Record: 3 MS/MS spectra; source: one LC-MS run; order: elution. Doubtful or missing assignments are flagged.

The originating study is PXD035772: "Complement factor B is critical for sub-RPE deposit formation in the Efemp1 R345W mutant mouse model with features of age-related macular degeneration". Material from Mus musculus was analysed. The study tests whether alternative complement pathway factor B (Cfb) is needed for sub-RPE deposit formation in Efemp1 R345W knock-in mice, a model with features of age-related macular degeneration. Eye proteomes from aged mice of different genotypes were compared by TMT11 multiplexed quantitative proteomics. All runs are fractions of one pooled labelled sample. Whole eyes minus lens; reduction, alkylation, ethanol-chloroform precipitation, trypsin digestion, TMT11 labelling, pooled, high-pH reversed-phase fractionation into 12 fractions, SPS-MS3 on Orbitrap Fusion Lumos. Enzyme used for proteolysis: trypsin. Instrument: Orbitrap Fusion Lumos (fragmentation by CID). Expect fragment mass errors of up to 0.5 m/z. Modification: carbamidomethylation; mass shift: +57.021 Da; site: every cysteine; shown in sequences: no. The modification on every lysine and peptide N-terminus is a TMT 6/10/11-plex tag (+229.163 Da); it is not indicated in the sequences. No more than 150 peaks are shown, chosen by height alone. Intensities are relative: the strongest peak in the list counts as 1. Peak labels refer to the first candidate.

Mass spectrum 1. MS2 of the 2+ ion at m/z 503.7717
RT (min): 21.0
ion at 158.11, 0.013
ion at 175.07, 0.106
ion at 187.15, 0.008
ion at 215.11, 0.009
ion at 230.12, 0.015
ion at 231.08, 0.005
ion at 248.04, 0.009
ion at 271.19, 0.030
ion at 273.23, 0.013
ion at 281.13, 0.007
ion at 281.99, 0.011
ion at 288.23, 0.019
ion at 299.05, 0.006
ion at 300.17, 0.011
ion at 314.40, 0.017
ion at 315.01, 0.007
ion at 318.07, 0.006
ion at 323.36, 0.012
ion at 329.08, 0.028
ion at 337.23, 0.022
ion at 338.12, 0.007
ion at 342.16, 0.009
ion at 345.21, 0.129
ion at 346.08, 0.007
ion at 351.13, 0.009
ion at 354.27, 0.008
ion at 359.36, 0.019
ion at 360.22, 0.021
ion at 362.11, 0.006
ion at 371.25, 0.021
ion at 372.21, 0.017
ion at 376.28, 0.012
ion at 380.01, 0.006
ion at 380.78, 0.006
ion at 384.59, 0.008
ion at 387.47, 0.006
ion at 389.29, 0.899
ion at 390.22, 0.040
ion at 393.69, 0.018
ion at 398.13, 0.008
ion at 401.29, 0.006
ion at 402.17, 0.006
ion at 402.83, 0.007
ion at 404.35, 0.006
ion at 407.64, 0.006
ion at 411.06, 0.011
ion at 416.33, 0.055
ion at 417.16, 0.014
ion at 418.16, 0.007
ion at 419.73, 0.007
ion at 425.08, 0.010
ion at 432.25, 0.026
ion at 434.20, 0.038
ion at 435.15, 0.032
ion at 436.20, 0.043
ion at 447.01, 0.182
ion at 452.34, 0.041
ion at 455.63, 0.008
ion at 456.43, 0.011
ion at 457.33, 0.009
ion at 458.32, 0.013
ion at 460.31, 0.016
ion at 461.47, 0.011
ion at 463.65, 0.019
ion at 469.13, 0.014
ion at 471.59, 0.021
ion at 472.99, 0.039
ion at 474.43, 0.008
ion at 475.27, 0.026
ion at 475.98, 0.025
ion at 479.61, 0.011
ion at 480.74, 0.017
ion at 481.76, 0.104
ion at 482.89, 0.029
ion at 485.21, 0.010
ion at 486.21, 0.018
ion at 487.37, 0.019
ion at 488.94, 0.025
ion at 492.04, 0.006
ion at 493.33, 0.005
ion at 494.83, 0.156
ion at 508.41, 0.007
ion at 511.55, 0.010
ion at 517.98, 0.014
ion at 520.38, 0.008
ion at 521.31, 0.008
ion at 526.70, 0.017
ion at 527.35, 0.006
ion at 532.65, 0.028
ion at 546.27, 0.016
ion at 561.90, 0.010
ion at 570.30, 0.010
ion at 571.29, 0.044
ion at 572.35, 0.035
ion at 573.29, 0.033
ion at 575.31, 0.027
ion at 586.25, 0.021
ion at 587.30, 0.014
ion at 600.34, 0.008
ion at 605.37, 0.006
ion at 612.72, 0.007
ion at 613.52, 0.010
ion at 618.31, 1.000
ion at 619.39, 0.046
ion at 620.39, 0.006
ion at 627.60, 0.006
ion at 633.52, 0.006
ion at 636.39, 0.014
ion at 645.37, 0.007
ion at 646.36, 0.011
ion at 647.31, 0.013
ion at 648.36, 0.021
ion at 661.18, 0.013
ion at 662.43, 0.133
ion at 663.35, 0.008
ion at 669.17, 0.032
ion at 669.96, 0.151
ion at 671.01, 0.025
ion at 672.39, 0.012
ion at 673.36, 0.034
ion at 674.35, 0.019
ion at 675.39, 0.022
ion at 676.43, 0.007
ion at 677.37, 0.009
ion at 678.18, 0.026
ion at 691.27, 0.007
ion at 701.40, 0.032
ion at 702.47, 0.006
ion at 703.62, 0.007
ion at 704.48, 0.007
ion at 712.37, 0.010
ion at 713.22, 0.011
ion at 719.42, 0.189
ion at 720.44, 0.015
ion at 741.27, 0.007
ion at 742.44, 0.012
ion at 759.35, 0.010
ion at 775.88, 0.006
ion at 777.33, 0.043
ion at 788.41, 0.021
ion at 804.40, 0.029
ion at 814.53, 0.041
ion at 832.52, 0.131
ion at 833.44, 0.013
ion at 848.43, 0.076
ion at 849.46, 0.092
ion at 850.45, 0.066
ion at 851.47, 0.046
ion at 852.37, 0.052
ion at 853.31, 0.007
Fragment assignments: y1 175.07; y3 389.29; y5 575.31; y6 662.43; b1 345.21; b2 432.25; b4 618.31; b5 719.42; b6 832.52; y2-NH3 271.19; y3-H2O 371.25; b5-H2O 701.40; b6-H2O 814.53; a3 475.27; parent-H2O^2 494.83; y3 isotope 390.22; b4 isotope 619.39; y6 isotope 663.35; b5-H2O isotope 702.47; b5 isotope 720.44; b6 isotope 833.44
Shortlist:
1) DSADTLR | 65%

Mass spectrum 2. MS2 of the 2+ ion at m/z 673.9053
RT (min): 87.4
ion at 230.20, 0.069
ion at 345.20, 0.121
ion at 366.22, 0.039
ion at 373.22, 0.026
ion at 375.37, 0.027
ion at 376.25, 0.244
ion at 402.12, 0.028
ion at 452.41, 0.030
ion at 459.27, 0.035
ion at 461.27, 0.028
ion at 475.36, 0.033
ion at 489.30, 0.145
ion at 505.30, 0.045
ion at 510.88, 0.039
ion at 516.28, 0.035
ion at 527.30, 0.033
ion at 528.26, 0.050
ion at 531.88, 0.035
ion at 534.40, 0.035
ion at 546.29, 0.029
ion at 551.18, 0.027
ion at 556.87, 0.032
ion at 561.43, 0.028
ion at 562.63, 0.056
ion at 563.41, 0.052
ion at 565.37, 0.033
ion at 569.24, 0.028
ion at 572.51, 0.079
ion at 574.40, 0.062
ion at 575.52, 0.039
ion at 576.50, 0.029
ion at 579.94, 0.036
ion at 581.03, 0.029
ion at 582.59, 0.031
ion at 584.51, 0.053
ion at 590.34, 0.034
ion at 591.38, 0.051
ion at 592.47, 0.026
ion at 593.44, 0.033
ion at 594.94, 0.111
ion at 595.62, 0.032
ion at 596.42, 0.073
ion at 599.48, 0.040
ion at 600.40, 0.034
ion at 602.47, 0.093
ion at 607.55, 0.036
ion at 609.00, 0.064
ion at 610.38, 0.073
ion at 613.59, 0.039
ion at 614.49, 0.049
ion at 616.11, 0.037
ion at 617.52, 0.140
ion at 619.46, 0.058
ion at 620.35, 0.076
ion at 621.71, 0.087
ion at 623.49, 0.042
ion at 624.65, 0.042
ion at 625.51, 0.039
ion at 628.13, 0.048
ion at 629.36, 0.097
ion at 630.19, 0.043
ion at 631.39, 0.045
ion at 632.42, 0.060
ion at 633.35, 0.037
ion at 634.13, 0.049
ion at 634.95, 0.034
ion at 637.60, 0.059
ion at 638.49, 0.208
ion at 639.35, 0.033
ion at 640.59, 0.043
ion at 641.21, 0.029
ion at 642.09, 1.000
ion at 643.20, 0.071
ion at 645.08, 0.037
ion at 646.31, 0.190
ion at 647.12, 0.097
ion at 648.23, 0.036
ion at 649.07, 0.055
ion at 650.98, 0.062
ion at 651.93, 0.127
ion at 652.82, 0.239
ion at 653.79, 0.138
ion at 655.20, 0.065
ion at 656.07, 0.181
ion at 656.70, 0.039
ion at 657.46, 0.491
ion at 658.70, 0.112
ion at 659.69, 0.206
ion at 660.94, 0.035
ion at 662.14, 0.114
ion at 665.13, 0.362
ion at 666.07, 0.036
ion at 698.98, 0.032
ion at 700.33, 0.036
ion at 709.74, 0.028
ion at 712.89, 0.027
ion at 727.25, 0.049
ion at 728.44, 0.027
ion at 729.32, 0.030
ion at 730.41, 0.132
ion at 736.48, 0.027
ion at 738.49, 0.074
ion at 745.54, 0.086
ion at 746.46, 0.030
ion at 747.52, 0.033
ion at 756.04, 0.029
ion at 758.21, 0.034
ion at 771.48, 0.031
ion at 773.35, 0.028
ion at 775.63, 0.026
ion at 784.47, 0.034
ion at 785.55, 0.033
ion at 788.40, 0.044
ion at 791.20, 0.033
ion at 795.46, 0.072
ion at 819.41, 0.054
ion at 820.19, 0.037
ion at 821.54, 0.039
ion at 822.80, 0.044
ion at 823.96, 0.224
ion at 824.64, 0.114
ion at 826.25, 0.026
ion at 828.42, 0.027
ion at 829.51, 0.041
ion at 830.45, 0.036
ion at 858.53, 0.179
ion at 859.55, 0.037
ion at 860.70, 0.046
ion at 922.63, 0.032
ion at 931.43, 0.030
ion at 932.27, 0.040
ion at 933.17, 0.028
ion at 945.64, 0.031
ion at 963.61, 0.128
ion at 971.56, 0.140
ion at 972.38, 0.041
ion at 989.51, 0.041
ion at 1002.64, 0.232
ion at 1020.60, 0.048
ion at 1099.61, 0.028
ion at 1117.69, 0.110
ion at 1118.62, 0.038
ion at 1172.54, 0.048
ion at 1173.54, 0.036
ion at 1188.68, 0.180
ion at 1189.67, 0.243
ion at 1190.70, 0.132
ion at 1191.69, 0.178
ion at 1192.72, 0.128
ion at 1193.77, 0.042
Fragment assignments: y1 376.25; y3 617.52; y4 745.54; y5 858.53; y6 945.64; y7 1002.64; b1 345.20; b4 602.47; b5 730.41; b7 971.56; a3 461.27; b3 or y2 489.30; parent-H2O^2 665.13; y4 isotope 746.46; y5 isotope 859.55; b7 isotope 972.38
Shortlist:
1) DGSLQQLK | 75%

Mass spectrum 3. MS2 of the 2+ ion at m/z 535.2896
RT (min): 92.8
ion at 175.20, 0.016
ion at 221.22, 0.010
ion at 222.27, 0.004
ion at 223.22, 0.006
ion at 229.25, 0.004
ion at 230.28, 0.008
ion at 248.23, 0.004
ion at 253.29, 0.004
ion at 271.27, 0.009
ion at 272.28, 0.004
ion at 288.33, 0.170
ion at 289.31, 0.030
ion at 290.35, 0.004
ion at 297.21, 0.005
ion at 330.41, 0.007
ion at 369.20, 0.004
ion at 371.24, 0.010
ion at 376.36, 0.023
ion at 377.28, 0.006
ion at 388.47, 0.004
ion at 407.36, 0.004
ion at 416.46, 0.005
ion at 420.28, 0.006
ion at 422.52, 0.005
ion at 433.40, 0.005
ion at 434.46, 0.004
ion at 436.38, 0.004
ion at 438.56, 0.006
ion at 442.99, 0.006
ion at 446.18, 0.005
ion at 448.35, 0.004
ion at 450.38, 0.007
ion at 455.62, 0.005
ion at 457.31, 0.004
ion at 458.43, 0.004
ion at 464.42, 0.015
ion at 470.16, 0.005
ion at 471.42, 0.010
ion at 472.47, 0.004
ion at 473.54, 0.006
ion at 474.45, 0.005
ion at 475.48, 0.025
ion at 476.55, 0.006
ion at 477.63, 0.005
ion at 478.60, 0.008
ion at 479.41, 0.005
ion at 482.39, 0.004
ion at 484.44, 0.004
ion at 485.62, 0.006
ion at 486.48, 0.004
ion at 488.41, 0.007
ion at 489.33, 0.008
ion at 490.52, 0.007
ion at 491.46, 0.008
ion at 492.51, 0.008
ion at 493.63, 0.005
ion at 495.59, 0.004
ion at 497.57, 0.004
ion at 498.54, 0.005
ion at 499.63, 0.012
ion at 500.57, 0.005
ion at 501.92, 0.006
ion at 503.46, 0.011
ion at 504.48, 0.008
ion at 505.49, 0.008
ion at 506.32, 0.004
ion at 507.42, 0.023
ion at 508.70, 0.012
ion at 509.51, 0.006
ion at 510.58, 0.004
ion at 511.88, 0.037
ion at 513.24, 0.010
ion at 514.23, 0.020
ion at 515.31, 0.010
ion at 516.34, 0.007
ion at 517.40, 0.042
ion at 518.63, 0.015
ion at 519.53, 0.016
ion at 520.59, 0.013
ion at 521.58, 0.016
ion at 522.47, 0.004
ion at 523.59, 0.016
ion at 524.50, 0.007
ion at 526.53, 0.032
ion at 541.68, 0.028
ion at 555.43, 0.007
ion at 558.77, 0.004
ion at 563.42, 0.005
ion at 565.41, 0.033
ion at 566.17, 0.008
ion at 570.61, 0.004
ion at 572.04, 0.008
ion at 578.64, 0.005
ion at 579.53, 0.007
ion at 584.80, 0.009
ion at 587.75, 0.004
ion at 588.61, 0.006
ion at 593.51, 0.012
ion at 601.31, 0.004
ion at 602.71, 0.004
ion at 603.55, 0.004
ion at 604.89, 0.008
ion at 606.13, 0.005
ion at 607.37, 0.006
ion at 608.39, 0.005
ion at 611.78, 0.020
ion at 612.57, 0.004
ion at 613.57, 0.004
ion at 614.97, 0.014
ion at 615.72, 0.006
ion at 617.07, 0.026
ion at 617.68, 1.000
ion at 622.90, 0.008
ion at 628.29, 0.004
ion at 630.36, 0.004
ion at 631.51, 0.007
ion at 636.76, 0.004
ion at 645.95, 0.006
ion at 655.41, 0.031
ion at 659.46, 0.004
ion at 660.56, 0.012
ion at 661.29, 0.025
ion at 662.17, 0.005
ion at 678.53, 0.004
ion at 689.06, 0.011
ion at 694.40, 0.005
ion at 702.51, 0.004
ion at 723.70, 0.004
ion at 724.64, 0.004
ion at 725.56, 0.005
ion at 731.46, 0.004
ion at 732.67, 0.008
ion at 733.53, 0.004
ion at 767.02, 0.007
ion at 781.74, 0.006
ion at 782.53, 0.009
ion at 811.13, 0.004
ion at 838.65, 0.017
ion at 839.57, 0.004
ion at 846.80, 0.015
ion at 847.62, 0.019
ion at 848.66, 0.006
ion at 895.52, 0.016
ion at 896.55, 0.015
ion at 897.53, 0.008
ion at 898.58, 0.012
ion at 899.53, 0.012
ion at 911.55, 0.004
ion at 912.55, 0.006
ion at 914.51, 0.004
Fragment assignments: no ion series assigned
Shortlist: no confident match